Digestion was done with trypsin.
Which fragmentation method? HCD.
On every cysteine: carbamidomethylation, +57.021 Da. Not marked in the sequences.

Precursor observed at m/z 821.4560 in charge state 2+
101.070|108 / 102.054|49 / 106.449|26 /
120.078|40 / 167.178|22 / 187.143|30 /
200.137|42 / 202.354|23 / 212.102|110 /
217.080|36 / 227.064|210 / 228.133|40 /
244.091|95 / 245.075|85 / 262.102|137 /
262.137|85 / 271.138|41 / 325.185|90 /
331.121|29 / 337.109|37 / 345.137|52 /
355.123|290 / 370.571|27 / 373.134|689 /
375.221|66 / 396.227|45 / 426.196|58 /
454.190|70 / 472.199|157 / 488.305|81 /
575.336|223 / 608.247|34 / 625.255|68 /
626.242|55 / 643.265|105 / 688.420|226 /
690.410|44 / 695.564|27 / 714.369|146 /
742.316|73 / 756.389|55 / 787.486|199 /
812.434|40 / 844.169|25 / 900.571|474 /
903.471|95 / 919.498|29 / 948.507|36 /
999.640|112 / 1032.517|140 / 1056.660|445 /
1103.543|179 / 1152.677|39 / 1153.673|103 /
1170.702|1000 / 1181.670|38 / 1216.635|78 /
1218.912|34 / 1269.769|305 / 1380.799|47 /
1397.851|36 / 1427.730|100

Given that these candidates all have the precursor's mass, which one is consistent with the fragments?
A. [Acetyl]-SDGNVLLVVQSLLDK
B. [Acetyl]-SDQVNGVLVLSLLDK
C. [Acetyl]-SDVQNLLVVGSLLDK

The answer is [Acetyl]-SDQVNGVLVLSLLDK, option B.

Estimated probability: 99%
Assignments: 101.070 = imm Q, 102.054 = a1, 200.137 = QV-28 internal, 217.080 = a2, 227.064 = b2-18, 228.133 = QV internal, 244.091 = DQ internal, 245.075 = b2, 262.137 = y2, 271.138 = VNG internal, 345.137 = a3, 355.123 = b3-18, 373.134 = b3, 375.221 = y3, 454.190 = b4-18, 472.199 = b4, 488.305 = y4, 575.336 = y5, 625.255 = b6-18, 626.242 = b6-17, 643.265 = b6, 688.420 = y6, 690.410 = y13-18^2, 787.486 = y7, 900.571 = y8, 999.640 = y9, 1056.660 = y10, 1153.673 = y11-17, 1170.702 = y11, 1269.769 = y12, 1380.799 = y13-17